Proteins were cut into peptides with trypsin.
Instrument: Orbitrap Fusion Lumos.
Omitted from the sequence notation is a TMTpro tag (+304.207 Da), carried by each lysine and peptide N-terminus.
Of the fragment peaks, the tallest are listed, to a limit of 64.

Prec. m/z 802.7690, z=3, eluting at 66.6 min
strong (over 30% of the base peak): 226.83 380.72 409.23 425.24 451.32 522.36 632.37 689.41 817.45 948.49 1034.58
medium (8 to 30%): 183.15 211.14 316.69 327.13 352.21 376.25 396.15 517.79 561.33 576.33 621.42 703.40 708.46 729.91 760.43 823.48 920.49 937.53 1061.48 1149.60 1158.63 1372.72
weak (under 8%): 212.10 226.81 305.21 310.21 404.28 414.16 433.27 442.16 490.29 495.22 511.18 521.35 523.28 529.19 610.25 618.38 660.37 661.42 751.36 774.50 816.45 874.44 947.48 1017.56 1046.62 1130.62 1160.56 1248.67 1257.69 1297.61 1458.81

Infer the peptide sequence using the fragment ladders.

The precursor's neutral mass is 2405.285 Da, given m/z 802.7690 and charge 3+.

With water plus a proton (19.018) as the starting point, the y ladder from the C-terminus reads:
y1 451.32: +432.30 = K(+304.21)
y2 522.36: +71.04 = A
y3 621.42: +99.06 = V
y4 708.46: +87.04 = S
y5 823.48: +115.02 = D
y6 937.53: +114.05 = N
y7 1034.58: +97.05 = P
y8 1149.60: +115.02 = D
y9 1248.67: +99.07 = V
y11 1458.81: +210.14 = perhaps L/I + P (order unknown)
End of the y ladder to MH+: 947.48 = a gap, left open

We read the b series from the N-terminus, starting from a proton (1.007):
b1 376.25: +375.24 = A with the terminal +304.21
b2 433.27: +57.02 = G
b3 490.29: +57.02 = G
b4 561.33: +71.04 = A
b5 632.37: +71.04 = A
b6 703.40: +71.03 = A
b7 760.43: +57.03 = G
b8 817.45: +57.02 = G
b9 948.49: +131.04 = M
b11 1158.63: +210.14 = perhaps L/I + P (order unknown)
b12 1257.69: +99.06 = V
b13 1372.72: +115.03 = D

That gives AGGAAAGGM[210.14 Da]VDPNDSVAK; these steps do not settle the rest.

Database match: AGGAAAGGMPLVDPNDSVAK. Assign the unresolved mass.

The gap of 210.14 is PL, calculated 210.137.
Peptide mass: 2405.287 Da (calculated).

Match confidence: 0.99
Peak identities:
| m/z | ion |
|---|---|
| 451.32 | y1 |
| 522.36 | y2 |
| 621.42 | y3 |
| 708.46 | y4 |
| 823.48 | y5 |
| 937.53 | y6 |
| 1034.58 | y7 |
| 517.79 | y7^2 |
| 1149.60 | y8 |
| 1248.67 | y9 |
| 1458.81 | y11 |
| 729.91 | y11^2 |
| 376.25 | b1 |
| 433.27 | b2 |
| 490.29 | b3 |
| 561.33 | b4 |
| 632.37 | b5 |
| 703.40 | b6 |
| 760.43 | b7 |
| 817.45 | b8 |
| 948.49 | b9 |
| 1158.63 | b11 |
| 1257.69 | b12 |
| 1372.72 | b13 |
| 920.49 | y6-NH3 |
| 1017.56 | y7-NH3 |
| 1130.62 | a11 |
| 183.15 | int. PL-CO |
| 211.14 | int. PL |
| 212.10 | int. PN |
| 310.21 | int. PLV |
| 327.13 | int. DPN |
| 414.16 | int. PNDS |
| 425.24 | int. PLVD |
| 442.16 | int. DPND |
| 305.21 | tag ion |